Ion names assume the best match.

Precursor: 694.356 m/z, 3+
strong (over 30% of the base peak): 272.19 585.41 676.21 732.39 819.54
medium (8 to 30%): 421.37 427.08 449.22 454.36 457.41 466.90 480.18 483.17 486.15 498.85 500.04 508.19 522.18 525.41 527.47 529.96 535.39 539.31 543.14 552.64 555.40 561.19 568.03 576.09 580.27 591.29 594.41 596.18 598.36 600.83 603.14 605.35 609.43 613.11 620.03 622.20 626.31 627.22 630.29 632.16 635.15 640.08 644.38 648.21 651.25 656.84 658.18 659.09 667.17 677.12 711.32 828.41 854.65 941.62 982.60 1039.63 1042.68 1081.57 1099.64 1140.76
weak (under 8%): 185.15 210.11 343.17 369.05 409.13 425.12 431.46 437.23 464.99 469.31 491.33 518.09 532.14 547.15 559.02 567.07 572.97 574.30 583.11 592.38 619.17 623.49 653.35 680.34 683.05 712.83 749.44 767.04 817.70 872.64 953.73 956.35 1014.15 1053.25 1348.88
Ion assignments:
| m/z | ion |
|---|---|
| 272.19 | y2 |
| 585.41 | y5 |
| 819.54 | y7 |
| 732.39 | y6 |
| 1039.63 | y9 |
| 486.15 | y4 |
| 626.31 | b6 |
| 941.62 | b9 |
| 828.41 | b8 |
| 982.60 | y8 |
| 1099.64 | b11 |
| 527.47 | b5 |
| 632.16 | b12(2+) |
| 1140.76 | y10 |
| 522.18 | b10(2+) |
| 1042.68 | b10 |
| 609.43 | b6-NH3 |
| 627.22 | b6 isotope |
| 185.15 | b2 |
| 469.31 | y4-NH3 |
Matches:
* ALVDQVSDITGYSFVVDPR 99%
Modifications: none; Backbone bonds with an ion: 12 of 18; Measured neutral mass: 2080.046 Da; Residues whose order the peaks leave open: A1-L2, V3-Q5, S7-D8, V16-D17, P18-R19

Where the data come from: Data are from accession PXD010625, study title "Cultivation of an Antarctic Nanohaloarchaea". Conditions of this sample: run type: fraction series; organism: Candidatus Nanohaloarchaeum antarcticus with Halorubrum lacusprofundi (enrichment co-culture); material: cells (whole cell protein extract); extract: SDS-PAGE gel slice, in-gel trypsin digest; fraction: gel slice above 315 kDa. The sample was digested using trypsin. Acquisition instrument: Orbitrap Fusion Lumos. Fragment masses are of low resolution, good to about 0.5 m/z.